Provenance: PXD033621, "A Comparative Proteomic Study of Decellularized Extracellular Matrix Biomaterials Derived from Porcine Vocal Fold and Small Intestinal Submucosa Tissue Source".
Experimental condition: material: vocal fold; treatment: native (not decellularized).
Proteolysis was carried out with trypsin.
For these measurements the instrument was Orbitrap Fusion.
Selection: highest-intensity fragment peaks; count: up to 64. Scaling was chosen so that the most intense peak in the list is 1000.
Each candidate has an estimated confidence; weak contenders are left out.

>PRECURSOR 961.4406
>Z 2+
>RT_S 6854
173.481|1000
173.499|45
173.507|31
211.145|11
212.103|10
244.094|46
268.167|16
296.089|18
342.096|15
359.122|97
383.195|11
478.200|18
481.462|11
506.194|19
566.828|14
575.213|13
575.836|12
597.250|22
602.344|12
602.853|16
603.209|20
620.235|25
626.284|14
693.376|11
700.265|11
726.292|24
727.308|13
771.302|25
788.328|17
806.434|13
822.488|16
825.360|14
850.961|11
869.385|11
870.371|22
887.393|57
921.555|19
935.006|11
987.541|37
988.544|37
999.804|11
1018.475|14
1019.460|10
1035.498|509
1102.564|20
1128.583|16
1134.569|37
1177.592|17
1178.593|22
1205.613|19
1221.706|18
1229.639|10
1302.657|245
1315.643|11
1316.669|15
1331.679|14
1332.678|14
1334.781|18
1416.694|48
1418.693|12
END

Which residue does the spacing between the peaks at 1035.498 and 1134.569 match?
Taking the difference yields 99.071, in agreement with valine (V), residue mass 99.068.

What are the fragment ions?
211.145 PL internal, 212.103 NP internal, 244.094 b2, 268.167 PAV internal, 342.096 b3-NH3, 359.122 b3, 478.200 a4, 506.194 b4, 597.250 y4, 603.209 b5-NH3, 620.235 b5, 700.265 b6-NH3, 726.292 y5, 771.302 b7-NH3, 788.328 b7, 825.360 y6, 869.385 b8-H2O, 870.371 b8-NH3, 887.393 b8, 1018.475 y8-NH3, 1035.498 y8, 1134.569 y9, 1178.593 b11-H2O, 1205.613 y10, 1302.657 y11, 1416.694 y12

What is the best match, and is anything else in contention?
DQDFNPAVPLVENFC(+58.01)R 99%
Likely also present: RPLIDQVVQTALSETQDPEEVSVTVK, 3+, precursor 961.18. Ions: 822.488 b7, 921.555 b8, 987.541 y9, 1102.564 y10, 1221.706 b11, 1331.679 y12, 1334.781 b12